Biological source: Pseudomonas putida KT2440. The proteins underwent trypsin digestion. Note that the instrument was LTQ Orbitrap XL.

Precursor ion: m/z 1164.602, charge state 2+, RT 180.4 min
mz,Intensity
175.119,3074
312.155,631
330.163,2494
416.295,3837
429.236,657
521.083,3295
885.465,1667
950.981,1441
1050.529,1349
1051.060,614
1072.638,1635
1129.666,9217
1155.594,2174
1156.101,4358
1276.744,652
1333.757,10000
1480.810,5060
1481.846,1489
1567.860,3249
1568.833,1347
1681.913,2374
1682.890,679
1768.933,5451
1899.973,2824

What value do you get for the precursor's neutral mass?
The calculation (m/z − 1.00728) × 2 returns 2327.189 Da.

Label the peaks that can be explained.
[(175.119, "y1 +R"), (416.295, "y3 +LK"), (1072.638, "y10"), (1129.666, "y11 +G"), (1276.744, "y12 +F"), (1333.757, "y13 +G"), (1480.810, "y14 +F"), (1567.860, "y15 +S"), (1681.913, "y16 +N"), (1768.933, "y17 +S"), (1899.973, "y18 +M"), (1050.529, "y20 2+ +TV"), (330.163, "b3 +IDT"), (429.236, "b4 +V"), (312.155, "b3-H2O"), (1155.594, "prec-H2O 2+"), (1156.101, "prec-NH3 2+")]

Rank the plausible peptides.
IDTVMSNSFGFGGTNATLVLKR
Chance of being right: 99%